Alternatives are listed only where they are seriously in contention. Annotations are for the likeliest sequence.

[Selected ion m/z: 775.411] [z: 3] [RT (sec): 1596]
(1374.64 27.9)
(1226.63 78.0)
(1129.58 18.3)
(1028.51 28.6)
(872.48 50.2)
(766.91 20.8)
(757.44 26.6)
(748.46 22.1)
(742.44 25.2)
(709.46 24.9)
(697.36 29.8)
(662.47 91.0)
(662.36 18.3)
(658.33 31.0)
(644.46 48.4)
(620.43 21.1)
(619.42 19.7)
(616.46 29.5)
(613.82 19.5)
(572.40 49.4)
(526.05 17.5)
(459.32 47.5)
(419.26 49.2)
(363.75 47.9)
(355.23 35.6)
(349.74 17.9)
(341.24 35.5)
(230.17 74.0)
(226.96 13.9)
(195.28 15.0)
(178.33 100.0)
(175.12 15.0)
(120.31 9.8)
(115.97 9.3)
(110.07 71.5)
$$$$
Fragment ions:
ion	m/z
y1+ +R	175.12
y6+	658.33
y9+ +QLE	1028.51
y13+	1374.64
b2+ +TK[+229.1629]	459.32
b3+ +L	572.40
b4+ +H	709.46
b4++	355.23
b5++ +Q	419.26
Imm-H	110.07
cleaved tag	230.17
Interpretation: TK[+229.1629]LHQLSGSDQLESTAHSR (confidence 0.90)
Matched intensity: 37%
Source protein: C-Jun-amino-terminal kinase-interacting protein 4 (SPAG9, O60271)
Location: 177-195
Order not shown by the fragments: T1-K2, S7-D10, Q11-E13, S14-S18

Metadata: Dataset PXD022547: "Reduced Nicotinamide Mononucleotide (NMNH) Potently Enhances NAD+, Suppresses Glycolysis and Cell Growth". Taxonomy: Homo sapiens. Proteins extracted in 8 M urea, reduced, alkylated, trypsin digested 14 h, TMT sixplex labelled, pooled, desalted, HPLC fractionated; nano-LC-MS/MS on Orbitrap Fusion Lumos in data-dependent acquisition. Sample details: material: cultured cells. Protease for the digest: trypsin. These are HCD spectra acquired on Orbitrap Fusion Lumos.